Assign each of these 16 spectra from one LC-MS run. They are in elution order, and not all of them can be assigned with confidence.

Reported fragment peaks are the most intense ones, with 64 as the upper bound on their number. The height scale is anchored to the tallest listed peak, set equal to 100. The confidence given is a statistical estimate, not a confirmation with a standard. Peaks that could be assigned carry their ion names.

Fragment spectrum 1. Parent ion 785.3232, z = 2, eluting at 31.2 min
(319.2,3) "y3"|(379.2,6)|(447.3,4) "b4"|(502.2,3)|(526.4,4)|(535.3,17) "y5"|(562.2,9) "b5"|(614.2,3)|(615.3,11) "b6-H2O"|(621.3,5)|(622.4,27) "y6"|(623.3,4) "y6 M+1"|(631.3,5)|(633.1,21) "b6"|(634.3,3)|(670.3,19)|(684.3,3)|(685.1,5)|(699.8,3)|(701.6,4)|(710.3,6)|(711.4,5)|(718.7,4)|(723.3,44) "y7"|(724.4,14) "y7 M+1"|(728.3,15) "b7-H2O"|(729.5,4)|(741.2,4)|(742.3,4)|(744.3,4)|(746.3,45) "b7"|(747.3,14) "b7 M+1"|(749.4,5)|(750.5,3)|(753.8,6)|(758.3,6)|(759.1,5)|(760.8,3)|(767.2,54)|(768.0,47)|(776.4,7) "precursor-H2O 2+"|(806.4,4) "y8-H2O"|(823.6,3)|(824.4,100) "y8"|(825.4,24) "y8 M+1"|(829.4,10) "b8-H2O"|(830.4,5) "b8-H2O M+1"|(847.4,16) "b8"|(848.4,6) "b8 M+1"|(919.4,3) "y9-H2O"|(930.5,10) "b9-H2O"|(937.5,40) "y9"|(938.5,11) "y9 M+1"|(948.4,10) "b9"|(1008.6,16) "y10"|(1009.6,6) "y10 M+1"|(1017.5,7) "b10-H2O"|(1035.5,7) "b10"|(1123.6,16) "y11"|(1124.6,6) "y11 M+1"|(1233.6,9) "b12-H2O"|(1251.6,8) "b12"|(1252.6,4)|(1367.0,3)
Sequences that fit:
1. DSDEDALTTSSEN[+0.9840]GK, probability 98%
Mods: deamidation on N13 | Mass error: -0.5 ppm | Share of listed intensity explained: 70% | Protein: ABC-type Na+ efflux pump, permease component (SAMN02745229_03654, A0A1M6E468) | Order taken from the database: D1-E4, S11-E12, N13-K15

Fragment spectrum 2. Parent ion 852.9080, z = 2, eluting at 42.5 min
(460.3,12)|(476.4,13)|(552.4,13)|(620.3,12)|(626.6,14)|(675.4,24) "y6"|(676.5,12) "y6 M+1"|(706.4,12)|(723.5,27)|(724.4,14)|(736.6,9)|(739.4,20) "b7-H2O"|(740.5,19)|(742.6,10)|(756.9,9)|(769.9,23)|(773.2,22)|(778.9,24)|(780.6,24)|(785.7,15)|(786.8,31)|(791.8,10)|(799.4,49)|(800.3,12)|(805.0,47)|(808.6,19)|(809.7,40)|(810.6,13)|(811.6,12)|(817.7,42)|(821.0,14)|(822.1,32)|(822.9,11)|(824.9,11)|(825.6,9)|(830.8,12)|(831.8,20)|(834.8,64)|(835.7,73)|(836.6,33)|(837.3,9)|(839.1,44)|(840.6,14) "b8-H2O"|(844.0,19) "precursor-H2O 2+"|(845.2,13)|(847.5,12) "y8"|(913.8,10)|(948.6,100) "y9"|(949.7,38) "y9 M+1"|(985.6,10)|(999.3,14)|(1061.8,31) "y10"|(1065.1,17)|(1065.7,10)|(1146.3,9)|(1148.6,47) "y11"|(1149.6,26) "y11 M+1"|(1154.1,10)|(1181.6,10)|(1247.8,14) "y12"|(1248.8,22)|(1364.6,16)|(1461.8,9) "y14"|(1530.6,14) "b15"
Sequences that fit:
1. ENVDVSITGN[+0.9840]STNPTR, probability 65%
2. ENVDVSITGNSTN[+0.9840]PTR, probability 30%
These differ only in where the modification sits.

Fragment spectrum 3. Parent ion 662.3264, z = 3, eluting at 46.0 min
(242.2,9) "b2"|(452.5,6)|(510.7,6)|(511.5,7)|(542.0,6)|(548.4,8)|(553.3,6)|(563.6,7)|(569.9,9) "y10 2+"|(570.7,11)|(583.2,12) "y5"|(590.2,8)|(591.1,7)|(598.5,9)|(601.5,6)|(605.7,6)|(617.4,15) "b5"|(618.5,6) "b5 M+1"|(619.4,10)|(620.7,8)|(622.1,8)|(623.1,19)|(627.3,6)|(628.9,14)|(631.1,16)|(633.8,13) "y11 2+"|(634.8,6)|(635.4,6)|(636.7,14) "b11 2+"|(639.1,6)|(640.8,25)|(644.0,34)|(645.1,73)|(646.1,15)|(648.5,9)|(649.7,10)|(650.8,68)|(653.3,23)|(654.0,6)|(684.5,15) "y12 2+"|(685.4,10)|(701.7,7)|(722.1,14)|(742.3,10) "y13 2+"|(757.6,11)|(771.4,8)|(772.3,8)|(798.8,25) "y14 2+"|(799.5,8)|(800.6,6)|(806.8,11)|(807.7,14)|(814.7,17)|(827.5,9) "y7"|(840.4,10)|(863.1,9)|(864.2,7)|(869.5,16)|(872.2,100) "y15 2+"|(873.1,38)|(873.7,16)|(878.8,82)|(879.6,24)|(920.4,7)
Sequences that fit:
1. LQM[+15.9949]LDTKPTIDESSFSR at M+1, probability 85%
Mods: oxidation on M3 | Share of listed intensity explained: 23% | Protein: Uncharacterized membrane protein YfhO (SAMN02745229_02204, A0A1M5ZF11) | Order taken from the database: L1-Q2, P8-I10, S13-R17

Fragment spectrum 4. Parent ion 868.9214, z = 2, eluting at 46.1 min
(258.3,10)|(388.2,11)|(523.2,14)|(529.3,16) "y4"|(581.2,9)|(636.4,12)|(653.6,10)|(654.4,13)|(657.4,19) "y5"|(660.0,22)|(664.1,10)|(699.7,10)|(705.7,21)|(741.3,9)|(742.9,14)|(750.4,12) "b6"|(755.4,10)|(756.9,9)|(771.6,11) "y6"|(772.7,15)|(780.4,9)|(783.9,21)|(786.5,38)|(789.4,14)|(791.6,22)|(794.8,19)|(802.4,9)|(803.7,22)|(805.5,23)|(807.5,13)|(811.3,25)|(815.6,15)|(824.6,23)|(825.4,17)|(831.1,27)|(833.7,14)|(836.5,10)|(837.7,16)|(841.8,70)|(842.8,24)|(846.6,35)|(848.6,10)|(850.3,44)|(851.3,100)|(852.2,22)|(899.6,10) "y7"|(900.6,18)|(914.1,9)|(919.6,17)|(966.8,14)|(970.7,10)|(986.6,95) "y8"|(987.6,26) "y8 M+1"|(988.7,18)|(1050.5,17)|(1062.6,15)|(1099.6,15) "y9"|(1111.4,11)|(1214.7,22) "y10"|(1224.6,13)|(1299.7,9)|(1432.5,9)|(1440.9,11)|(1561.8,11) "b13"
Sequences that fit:
1. YNDEDLSQNQQLLR at M+1, probability 99%
Mods: none | Share of listed intensity explained: 19% | Order taken from the database: Y1-E4, Q11-L13

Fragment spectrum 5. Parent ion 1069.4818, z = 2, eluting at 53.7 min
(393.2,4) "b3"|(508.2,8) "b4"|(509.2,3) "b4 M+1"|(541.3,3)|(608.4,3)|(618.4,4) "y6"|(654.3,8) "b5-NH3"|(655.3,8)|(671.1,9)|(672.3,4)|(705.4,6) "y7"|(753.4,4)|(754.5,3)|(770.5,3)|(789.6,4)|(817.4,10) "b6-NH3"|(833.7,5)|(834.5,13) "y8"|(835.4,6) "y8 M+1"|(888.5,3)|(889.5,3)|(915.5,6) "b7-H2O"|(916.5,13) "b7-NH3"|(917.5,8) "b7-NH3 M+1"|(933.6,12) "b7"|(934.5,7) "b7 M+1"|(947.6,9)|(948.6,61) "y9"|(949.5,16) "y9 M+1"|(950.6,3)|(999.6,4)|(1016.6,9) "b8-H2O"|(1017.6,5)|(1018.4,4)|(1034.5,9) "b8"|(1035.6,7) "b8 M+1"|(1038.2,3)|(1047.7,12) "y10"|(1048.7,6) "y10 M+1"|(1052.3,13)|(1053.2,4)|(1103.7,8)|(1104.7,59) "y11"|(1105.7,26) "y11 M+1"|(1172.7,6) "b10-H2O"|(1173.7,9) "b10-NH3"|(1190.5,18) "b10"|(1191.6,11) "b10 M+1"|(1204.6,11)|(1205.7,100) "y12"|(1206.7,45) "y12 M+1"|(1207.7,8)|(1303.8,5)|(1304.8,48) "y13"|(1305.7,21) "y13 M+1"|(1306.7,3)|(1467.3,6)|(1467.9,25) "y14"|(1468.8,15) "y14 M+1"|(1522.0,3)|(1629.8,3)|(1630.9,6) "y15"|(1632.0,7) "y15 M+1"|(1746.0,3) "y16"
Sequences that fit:
1. YDNDYYVTGVNESN[+0.9840]ATALK, probability 60%
2. YDNDYYVTGVN[+0.9840]ESNATALK, probability 35%
These differ only in where the modification sits.
Protein: LPXTG-motif cell wall anchor domain-containing protein/fimbrial isopeptide formation D2 domain-containing protein (SAMN02745229_01516, A0A1M5YIL5)

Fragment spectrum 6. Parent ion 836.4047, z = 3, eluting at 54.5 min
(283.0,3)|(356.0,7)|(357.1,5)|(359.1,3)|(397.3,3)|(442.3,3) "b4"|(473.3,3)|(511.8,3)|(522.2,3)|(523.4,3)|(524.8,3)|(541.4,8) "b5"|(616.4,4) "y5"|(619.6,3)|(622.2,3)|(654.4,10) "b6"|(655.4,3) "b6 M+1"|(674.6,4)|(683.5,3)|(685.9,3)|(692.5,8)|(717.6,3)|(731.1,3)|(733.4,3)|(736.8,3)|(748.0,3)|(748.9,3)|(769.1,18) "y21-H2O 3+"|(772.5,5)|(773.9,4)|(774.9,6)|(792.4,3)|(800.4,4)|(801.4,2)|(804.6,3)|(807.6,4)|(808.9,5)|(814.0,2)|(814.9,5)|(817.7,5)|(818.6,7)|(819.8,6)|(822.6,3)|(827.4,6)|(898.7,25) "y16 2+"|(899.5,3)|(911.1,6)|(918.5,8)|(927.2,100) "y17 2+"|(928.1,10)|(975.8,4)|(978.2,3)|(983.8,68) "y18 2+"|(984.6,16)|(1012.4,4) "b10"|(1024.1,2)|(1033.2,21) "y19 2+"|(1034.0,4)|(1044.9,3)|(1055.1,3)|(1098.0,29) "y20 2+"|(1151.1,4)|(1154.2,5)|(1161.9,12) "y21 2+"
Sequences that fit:
1. ALQEVLGDSVEQ[+0.9840]AGSYQDPDKTR, probability 40%
2. ALQEVLGDSVEQAGSYQDPDKTR at M+1, probability 35%
3. ALQEVLGDSVEQAGSYQ[+0.9840]DPDKTR, probability 15%
Protein: Alanine--tRNA ligase (alaS, A0A1M5ZIY5)

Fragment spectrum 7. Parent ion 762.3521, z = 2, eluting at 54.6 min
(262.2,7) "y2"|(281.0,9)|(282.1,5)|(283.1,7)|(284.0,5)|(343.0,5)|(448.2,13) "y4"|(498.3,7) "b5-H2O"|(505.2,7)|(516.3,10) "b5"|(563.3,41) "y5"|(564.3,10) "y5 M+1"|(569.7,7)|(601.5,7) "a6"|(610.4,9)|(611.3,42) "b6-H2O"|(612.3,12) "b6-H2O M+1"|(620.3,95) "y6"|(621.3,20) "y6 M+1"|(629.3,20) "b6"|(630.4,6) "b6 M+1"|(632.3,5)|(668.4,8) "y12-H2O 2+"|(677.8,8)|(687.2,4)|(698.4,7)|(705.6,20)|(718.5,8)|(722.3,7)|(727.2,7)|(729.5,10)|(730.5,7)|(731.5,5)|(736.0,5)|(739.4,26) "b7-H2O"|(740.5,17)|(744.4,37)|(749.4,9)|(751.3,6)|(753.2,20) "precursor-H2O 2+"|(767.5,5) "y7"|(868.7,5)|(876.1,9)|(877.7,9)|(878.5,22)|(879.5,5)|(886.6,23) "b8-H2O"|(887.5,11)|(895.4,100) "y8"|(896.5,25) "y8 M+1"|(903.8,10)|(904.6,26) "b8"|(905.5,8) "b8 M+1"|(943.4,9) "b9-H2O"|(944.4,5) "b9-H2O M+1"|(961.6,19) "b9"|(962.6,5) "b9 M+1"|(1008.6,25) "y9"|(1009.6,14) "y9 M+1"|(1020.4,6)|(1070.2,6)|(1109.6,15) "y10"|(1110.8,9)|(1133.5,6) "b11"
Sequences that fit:
1. GLDETIQFGN[+0.9840]GESR, probability 98%
Mods: deamidation on N10 | Mass error: -0.2 ppm | Share of listed intensity explained: 67% | Protein: ABC-type transport system involved in cytochrome bd biosynthesis, ATPase and permease components (SAMN02745229_03159, A0A1M6BIA0) | Order taken from the database: G1-E4, S13-R14

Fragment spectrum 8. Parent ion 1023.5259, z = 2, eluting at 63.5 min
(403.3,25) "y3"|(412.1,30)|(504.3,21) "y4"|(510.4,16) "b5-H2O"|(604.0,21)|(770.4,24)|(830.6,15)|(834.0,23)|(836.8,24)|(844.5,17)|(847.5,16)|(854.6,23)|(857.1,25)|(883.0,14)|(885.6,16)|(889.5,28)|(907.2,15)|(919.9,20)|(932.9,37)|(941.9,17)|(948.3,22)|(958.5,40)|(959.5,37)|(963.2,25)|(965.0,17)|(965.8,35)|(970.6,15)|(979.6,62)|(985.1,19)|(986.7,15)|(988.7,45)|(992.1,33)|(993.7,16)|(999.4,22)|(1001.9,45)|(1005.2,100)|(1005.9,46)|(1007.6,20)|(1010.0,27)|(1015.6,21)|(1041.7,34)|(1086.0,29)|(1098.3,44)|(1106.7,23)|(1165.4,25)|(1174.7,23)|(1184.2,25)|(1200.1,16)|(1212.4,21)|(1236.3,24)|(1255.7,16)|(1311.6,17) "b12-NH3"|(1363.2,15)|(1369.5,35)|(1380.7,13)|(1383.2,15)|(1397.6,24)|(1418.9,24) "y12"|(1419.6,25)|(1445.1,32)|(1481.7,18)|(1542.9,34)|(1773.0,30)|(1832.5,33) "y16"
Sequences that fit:
1. LVVSEVSEQDIENVTEVR at M+1, probability 40%
2. MLIQDGQVTVNGEVETRR at M+1, probability 10%
Another sequence also explains some of the peaks.

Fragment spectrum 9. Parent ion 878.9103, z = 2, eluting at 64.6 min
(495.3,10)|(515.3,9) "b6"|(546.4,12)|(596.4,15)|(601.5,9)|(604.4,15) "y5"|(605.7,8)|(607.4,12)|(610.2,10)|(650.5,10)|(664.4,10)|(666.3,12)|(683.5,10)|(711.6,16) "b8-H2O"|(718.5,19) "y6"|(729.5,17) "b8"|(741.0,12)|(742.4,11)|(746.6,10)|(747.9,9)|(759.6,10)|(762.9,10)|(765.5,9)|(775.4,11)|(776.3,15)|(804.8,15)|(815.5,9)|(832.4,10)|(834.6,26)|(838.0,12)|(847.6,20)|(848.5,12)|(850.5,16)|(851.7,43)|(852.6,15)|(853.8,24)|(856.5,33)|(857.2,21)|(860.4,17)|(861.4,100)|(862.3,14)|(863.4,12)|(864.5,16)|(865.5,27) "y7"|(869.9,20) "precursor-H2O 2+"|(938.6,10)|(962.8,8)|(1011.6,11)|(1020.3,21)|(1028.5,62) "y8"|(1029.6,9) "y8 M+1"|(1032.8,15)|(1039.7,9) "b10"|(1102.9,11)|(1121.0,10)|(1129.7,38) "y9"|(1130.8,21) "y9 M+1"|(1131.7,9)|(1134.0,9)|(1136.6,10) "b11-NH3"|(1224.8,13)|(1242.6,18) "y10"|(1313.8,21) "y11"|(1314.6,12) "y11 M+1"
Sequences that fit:
1. N[+0.9840]GTGLALTYFNDNNNK, probability 98%
Mods: deamidation on N1 | Mass error: -0.2 ppm | Share of listed intensity explained: 30% | Protein: Uncharacterized protein (SAMN02745229_00017, A0A1M5PKH6) | Order taken from the database: N1-L5, D12-K16

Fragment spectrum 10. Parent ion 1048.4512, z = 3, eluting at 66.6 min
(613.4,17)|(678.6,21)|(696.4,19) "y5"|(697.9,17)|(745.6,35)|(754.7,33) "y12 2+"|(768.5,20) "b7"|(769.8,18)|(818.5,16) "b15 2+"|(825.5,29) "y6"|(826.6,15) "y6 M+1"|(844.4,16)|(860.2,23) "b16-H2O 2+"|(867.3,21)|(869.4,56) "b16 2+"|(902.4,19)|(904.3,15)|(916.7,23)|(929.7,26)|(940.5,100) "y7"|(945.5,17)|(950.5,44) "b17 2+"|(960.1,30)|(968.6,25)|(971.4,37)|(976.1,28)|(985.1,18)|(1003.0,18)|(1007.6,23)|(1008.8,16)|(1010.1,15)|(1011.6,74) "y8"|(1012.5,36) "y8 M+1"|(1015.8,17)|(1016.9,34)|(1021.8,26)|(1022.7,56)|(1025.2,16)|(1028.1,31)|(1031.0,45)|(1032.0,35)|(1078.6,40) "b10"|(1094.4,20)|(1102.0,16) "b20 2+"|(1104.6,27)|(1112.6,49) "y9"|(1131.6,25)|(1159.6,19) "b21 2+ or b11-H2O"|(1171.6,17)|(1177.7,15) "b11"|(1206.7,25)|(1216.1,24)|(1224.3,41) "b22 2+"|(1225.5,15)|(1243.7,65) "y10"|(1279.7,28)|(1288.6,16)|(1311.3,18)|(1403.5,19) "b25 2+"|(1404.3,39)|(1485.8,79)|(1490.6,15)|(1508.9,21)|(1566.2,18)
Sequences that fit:
1. VDHTDAENPVVTDEITYMTADEEDNYR at M+1, probability 90%
Mods: none | Share of listed intensity explained: 40% | Protein: DNA-directed RNA polymerase subunit beta (rpoB, A0A1M5ZRY5) | Order taken from the database: V1-E7, N8-V10, T12-I15, E23-N25, Y26-R27

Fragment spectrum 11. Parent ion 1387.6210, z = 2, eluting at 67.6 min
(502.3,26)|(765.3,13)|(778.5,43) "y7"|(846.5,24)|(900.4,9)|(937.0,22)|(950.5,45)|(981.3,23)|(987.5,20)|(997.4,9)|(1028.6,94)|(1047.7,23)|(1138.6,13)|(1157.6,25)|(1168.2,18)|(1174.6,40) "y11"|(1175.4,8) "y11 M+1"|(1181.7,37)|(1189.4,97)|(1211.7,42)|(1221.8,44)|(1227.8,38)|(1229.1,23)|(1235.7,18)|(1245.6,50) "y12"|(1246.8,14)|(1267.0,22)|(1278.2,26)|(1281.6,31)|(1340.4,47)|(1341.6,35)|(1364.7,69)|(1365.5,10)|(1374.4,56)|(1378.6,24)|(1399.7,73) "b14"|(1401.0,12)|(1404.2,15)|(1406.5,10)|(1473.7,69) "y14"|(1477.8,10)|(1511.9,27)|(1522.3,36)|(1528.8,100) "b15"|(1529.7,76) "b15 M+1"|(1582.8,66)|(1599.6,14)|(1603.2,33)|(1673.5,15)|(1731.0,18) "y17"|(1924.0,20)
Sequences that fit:
1. MADAVIEANQGAEVEAPVAEEVSEDAE at M+1, probability 90%
Mods: none | Share of listed intensity explained: 28% | Protein: Small ribosomal subunit protein uS2 (rpsB, A0A1M5YT62) | Order taken from the database: M1-Q10, G11-E13, P17-E20, E21-E27

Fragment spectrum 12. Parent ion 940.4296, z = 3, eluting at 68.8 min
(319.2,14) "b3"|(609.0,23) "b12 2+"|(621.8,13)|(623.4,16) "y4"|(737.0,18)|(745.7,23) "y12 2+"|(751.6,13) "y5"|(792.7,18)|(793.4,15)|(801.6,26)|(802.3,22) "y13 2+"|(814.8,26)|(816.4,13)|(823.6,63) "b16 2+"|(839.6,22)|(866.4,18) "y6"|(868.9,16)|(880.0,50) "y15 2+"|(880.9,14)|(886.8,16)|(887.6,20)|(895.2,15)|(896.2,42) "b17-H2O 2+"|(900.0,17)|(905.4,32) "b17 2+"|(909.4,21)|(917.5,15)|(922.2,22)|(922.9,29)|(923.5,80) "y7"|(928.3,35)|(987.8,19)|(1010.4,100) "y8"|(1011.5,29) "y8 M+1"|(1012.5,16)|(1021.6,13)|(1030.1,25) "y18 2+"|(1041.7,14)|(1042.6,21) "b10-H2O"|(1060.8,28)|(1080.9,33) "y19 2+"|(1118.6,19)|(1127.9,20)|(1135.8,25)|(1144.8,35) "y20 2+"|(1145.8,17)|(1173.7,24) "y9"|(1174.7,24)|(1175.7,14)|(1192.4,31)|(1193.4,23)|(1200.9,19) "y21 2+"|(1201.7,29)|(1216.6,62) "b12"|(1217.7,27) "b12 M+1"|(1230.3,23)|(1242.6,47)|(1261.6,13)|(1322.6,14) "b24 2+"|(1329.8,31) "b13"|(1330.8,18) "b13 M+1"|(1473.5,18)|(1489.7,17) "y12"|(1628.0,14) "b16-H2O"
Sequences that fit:
1. NFGVIQTNSVGVIDNSYSGDQDM[+15.9949]WR at M+1, probability 95%
Mods: oxidation on M23 | Share of listed intensity explained: 53% | Protein: dUTP diphosphatase (SAMN02745229_01056, A0A1M5WL01) | Order taken from the database: N1-G3, N8-V10, G11-V12, D14-S16, D22-W24

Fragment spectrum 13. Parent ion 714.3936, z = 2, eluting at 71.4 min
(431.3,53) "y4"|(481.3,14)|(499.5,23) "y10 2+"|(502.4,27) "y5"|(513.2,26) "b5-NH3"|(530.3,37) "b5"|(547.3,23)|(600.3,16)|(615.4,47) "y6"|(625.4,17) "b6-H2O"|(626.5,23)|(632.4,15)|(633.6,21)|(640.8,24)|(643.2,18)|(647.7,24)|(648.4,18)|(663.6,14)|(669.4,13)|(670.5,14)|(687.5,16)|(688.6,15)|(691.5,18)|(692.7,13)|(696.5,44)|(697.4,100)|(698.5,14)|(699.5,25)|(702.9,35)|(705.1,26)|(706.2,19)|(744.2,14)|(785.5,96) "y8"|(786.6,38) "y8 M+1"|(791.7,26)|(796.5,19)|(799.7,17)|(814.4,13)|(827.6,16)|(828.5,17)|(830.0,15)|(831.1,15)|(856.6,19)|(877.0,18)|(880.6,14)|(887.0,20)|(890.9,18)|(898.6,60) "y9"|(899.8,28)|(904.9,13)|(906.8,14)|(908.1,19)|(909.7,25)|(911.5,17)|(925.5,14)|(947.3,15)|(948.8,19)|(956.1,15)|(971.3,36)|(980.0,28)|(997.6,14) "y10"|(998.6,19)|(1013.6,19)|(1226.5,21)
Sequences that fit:
1. NSN[+0.9840]NVLGIIAGNIK, probability 60%
2. NSNN[+0.9840]VLGIIAGNIK, probability 25%
3. N[+0.9840]SNNVLGIIAGNIK, probability 5%
These differ only in where the modification sits.
Protein: Maltose/maltodextrin transport system permease protein (SAMN02745229_03143, A0A1M6BE42)

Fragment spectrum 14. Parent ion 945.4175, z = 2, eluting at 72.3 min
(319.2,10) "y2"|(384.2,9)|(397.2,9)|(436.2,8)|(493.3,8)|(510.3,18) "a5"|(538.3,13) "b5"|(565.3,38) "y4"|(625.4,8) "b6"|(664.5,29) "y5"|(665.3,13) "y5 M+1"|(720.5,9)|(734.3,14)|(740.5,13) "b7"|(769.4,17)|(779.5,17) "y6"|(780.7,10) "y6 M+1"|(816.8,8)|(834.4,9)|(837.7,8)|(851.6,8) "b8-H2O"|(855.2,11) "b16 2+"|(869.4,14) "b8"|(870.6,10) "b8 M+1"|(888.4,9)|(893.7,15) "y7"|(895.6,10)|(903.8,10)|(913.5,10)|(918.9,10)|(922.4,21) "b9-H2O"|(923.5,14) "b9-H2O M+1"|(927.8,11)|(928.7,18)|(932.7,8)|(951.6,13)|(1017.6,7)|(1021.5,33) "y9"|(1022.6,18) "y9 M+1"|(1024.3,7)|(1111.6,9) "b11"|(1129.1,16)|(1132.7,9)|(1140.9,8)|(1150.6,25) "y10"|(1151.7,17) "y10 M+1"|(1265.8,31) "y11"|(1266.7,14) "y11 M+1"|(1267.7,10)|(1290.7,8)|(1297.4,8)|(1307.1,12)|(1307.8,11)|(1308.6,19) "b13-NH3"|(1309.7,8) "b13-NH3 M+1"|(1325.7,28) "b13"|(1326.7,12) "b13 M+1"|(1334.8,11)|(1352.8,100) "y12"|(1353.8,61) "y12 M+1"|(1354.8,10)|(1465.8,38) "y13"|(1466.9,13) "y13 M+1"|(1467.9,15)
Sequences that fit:
1. GYGFISDEAGNDVFVHY, probability 99%
Mods: none | Mass error: -3.4 ppm | Share of listed intensity explained: 67% | Protein: Cold shock protein (Beta-ribbon, CspA family) (SAMN02745229_03043, A0A1M6AVD0) | Order taken from the database: G1-F4, A9-G10, F14-V15

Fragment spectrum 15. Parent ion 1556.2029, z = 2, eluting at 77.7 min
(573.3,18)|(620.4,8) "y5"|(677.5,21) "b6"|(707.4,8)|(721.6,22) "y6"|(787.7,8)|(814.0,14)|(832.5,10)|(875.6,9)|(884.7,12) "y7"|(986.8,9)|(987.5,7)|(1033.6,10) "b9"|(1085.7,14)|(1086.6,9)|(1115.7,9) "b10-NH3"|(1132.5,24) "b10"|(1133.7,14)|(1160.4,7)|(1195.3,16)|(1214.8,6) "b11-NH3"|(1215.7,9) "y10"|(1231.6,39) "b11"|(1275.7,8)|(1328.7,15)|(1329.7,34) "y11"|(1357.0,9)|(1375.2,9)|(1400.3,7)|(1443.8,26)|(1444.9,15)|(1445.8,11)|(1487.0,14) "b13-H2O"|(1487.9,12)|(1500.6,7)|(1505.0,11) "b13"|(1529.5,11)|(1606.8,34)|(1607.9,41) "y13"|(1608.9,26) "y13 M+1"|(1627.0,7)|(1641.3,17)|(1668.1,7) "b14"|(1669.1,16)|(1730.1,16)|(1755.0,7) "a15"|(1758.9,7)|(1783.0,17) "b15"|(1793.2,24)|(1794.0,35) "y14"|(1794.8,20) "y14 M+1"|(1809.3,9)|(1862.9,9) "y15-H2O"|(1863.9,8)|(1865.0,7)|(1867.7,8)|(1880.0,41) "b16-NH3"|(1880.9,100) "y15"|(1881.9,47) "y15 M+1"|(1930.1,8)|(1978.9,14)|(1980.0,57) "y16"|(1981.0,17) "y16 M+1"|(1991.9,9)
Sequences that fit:
1. VADDLYEVQVVSWYDNEN[+0.9840]SYTSQMVR, probability 45%
2. VADDLYEVQVVSWYDN[+0.9840]ENSYTSQMVR, probability 35%
3. VADDLYEVQVVSWYDNENSYTSQMVR at M+1, probability 10%
Either deamidation, or the instrument picked a heavier isotope.

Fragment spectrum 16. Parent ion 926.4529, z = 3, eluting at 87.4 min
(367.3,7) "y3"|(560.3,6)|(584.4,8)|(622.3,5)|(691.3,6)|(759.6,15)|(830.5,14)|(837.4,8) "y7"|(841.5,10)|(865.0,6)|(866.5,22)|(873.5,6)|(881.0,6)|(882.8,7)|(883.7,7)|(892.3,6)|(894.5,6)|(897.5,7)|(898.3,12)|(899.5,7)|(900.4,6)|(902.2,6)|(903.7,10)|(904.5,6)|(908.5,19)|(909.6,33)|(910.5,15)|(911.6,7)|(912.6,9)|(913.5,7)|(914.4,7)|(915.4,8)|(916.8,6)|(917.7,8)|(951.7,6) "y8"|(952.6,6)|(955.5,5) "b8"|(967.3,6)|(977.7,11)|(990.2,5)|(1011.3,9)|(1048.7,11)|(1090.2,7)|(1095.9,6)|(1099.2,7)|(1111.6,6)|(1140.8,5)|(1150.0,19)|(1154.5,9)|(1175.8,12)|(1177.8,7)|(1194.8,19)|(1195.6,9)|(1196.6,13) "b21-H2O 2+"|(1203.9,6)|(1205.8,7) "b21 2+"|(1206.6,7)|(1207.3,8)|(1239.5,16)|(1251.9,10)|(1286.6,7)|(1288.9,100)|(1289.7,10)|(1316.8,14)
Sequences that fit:
1. YLELTDGYITDIALDENDEIIGYK at M+1, probability 50%

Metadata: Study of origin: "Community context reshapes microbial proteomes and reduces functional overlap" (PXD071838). Pellets sonicated, supernatant proteins enriched with StrataClean beads; SDS-PAGE lanes cut and in-gel digested (pairwise pellets: S-Trap plus basic pH RP fractionation). C18 nanoLC 100 min gradient, CID on LTQ Orbitrap, Orbitrap Velos Pro or Orbitrap Elite. Digestion of the proteins employed trypsin. Peptide fragmentation: CID. MS2 resolution: low (0.5 m/z tolerance).